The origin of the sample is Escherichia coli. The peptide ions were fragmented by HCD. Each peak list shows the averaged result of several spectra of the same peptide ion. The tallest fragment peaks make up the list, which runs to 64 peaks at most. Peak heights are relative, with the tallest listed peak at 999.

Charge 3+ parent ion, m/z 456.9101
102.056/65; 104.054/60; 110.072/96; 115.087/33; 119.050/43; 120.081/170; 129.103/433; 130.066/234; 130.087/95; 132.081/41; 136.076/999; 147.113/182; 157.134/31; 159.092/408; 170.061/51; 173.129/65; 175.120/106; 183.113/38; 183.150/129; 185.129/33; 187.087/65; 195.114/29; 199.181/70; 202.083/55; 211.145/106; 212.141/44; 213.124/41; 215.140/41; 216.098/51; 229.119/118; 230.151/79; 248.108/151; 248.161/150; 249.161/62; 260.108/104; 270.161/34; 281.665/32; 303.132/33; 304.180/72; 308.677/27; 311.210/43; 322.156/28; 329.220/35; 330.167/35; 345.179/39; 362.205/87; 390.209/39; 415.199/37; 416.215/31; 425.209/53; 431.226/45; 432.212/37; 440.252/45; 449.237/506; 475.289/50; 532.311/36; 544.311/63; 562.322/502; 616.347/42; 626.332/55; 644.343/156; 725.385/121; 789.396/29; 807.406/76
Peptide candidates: {"KTVEWYLSNTK": 0.99}
Theoretical neutral mass: 1367.7085 Da
Taxon: Escherichia coli
Order not shown by the fragments: K1-T2, E4-W5
Ions assigned:
Imm-E	102.06
y1-18	129.10
y1-17	130.09
Imm-Y	136.08
y1	147.11
Imm-W	159.09
SN internal	202.08
b2-18	212.14
b2-17	213.12
NT internal	216.10
VE internal	229.12
b2	230.15
y2	248.16
y2+i	249.16
y5^2	281.67
SNT internal	303.13
b3-18	311.21
b3	329.22
TVE internal	330.17
y3-17	345.18
y3	362.21
VEW internal	415.20
LSNT internal	416.22
y4-18	431.23
y4-17	432.21
b4-18	440.25
y4	449.24
y5-18	544.31
y5	562.32
a5	616.35
b5-18	626.33
b5	644.34
y6	725.39
b6-18	789.40
b6	807.41